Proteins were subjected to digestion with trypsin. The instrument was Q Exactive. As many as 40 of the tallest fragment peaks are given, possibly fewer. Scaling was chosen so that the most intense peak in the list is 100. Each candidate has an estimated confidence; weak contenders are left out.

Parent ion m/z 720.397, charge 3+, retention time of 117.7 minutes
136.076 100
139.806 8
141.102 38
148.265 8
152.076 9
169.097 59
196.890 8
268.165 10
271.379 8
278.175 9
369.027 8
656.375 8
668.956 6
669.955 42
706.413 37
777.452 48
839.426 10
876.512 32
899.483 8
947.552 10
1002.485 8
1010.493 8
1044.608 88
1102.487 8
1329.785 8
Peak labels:
  706.41 y6
  777.45 y7 +A
  876.51 y8 +V
  947.55 y9 +A
  1044.61 y10 +P
  839.43 b10
  1002.49 b11 +Y
  141.10 internal PA-CO
  169.10 internal PA
  268.17 internal PAV
  136.08 Y immonium
Peptide call: AQ[Deamidated]GSVVGPAAYIPAVAGFLLEK
Confidence in the match: 0.80
Precursor neutral mass: 2158.169 Da